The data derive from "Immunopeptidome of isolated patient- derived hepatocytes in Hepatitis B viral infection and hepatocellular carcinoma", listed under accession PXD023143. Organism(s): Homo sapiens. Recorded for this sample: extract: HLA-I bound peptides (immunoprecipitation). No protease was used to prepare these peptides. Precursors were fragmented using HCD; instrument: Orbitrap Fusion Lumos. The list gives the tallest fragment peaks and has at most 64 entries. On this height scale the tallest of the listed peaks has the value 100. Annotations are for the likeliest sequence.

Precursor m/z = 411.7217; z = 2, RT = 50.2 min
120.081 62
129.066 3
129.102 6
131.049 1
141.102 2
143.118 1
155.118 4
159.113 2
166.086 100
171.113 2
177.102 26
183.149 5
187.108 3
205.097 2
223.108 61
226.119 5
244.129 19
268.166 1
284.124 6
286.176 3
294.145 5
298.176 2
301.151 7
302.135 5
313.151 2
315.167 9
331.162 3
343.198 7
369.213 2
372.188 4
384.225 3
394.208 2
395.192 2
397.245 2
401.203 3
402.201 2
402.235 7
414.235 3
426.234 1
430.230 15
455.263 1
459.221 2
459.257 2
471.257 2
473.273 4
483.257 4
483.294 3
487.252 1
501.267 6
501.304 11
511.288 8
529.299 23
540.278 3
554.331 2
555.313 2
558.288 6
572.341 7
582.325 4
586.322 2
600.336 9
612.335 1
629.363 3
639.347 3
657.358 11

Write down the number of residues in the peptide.
Number of residues: 8.

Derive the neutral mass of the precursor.
821.429 Da, found by subtracting 1.00728 from the m/z and multiplying the difference by 2.

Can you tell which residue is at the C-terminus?
Phenylalanine (F).

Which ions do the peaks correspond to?
- 166.086: y1 +F
- 223.108: y2 +G
- 294.145: y3 +A
- 244.129: b2 +KD
- 331.162: b3 +S
- 430.230: b4 +V
- 529.299: b5 +V
- 600.336: b6 +A
- 657.358: b7 +G
- 205.097: y2-H2O
- 226.119: b2-H2O
- 313.151: b3-H2O
- 511.288: b5-H2O
- 582.325: b6-H2O
- 639.347: b7-H2O
- 402.235: a4
- 501.304: a5
- 572.341: a6
- 629.363: a7
- 129.066: internal-AG
- 143.118: internal-VA-CO
- 159.113: internal-SV-CO
- 171.113: internal-VA
- 187.108: internal-SV
- 268.166: internal-SVV-H2O
- 284.124: internal-DSV-H2O
- 286.176: internal-SVV
- 302.135: internal-DSV
- 401.203: internal-DSVV
- 120.081: imm(F)

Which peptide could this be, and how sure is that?
KDSVVAGF (confident)

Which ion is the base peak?
Peak m/z 166.086 -> y1: the last residue (F), charge 1+.

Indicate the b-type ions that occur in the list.
b2, b3, b4, b5, b6 and b7.

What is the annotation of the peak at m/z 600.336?
You are looking at b6 at m/z 600.336, which corresponds to the first 6 residues (KDSVVA), charge 1+.